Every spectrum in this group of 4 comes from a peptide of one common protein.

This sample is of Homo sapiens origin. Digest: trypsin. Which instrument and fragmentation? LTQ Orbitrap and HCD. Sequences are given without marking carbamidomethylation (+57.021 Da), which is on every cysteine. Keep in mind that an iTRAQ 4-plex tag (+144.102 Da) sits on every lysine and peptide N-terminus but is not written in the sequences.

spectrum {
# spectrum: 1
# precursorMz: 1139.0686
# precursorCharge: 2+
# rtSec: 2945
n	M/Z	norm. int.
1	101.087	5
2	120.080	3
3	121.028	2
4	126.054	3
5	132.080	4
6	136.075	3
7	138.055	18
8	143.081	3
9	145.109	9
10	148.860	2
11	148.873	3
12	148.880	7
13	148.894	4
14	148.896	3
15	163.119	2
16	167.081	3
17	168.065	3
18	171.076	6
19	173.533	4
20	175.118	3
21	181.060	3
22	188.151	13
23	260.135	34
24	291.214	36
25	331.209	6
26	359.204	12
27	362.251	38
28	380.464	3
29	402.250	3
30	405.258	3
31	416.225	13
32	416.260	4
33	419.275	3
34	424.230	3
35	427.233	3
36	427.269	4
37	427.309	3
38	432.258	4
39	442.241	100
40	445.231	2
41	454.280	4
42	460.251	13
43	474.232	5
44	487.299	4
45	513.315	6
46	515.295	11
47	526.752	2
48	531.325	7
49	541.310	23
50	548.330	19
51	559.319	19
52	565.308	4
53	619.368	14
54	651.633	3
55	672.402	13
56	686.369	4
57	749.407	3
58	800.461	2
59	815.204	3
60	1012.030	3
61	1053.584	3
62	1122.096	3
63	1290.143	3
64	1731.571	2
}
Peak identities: intact tag 145.109, b1+ 260.135, y1+ 291.214, a2+ 331.209, b2+ 359.204, y2+ 362.251, a3+ 432.258, b3-H2O+ 442.241, b3+ 460.251, a4+ 531.325, b4-H2O+ 541.310, y3+ 548.330, b4+ 559.319, y4+ 619.368, b5+ 672.402, b6+ 800.461
Possible identities: {"DVTVLQNTDGNNNEAWAK": "99%"}

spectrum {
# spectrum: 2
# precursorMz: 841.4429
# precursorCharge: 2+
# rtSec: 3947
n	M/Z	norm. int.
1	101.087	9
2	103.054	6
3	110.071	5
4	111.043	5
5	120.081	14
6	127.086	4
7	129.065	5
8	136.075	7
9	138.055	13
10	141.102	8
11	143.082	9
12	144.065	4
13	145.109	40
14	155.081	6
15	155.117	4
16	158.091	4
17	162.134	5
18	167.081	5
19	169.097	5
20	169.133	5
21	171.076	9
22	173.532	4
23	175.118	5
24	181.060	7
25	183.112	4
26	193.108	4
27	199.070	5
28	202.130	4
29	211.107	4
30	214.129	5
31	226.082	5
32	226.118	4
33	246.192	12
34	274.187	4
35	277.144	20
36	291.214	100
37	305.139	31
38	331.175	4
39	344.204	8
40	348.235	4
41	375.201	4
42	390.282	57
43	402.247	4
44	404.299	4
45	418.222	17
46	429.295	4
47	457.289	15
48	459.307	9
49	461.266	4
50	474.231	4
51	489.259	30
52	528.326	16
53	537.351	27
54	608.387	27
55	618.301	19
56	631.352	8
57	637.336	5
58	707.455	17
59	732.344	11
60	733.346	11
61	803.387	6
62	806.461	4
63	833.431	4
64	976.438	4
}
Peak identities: F immonium 120.081, AG internal 129.065, intact tag 145.109, y1-NH3+ 274.187, a1+ 277.144, y1+ 291.214, b1+ 305.139, y2+ 390.282, b2+ 418.222, a3+ 461.266, b3+ 489.259, y3+ 537.351, y4+ 608.387, b4+ 618.301, y5+ 707.455, b5+ 732.344, b6+ 803.387
Possible identities: {"CLAENAGDVAFVK": "99%"}

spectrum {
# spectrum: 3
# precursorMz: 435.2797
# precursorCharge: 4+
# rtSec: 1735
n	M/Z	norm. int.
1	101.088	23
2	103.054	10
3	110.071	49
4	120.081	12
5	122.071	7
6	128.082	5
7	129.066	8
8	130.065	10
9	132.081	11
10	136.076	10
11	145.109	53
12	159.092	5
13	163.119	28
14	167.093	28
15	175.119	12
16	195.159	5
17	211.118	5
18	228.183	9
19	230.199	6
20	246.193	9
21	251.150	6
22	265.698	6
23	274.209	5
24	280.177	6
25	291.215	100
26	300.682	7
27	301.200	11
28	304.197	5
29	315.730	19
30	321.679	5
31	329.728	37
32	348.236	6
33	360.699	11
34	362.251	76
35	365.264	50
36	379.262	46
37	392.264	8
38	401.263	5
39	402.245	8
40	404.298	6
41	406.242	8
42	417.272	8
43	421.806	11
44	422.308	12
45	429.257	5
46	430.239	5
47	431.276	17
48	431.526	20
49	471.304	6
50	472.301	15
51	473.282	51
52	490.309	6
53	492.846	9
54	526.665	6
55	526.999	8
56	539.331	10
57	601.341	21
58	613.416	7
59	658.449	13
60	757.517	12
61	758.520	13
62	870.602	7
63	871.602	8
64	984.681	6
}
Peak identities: H immonium 110.071, intact tag 145.109, a1+ 230.199, LH internal 251.150, b2++ 265.698, y1+ 291.215, b3++ 329.728, y2+ 362.251, b4++ 379.262, KQ internal 401.263, y3-H2O+ 472.301, y3-NH3+ 473.282, y3+ 490.309, y4-NH3+ 601.341, KQVL internal 613.416, b3+ 658.449, b4+ 757.517, b5+ 870.602
Possible identities: {"LKQVLLHQQAK": "90%"}

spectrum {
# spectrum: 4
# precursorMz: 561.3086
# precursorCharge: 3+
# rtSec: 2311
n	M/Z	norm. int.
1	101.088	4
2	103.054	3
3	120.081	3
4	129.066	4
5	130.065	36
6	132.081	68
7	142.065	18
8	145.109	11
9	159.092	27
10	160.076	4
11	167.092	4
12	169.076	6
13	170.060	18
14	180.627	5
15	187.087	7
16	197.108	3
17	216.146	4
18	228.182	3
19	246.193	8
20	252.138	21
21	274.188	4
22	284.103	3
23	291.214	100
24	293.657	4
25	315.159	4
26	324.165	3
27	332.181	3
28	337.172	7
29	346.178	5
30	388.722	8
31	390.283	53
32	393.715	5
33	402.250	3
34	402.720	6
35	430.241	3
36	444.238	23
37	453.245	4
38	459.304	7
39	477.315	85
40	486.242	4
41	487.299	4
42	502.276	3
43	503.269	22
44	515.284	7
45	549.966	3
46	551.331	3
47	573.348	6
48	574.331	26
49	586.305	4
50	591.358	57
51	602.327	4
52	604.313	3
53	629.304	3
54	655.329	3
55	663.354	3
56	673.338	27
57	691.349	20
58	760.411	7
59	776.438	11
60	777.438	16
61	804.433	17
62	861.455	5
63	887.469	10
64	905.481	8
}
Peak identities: intact tag 145.109, W immonium 159.092, b3++ 252.138, y1-NH3+ 274.188, y1+ 291.214, b4-H2O++ 293.657, b5-H2O++ 337.172, b5++ 346.178, y2+ 390.283, b6-H2O++ 393.715, b6++ 402.720, b7-H2O++ 444.238, b7++ 453.245, y3-H2O+ 459.304, y3+ 477.315, b3-NH3+ 486.242, b3+ 503.269, y4-H2O+ 573.348, y4-NH3+ 574.331, b4-H2O+ 586.305, y4+ 591.358, b4+ 604.313, a5+ 663.354, b5-H2O+ 673.338, b5+ 691.349, y5-NH3+ 760.411, a6+ 776.438, y5+ 777.438, b6+ 804.433, y6-NH3+ 861.455, b7-H2O+ 887.469, b7+ 905.481
Possible identities: {"RSDTSLTWNSVK": "99%"}

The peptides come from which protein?
Lactotransferrin (LTF, P02788).

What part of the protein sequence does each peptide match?
RSDTSLTWNSVK (462-473), CLAENAGDVAFVK (553-565), DVTVLQNTDGNNNEAWAK (566-583), LKQVLLHQQAK (628-638).

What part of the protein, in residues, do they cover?
54 of its 710 residues (8%).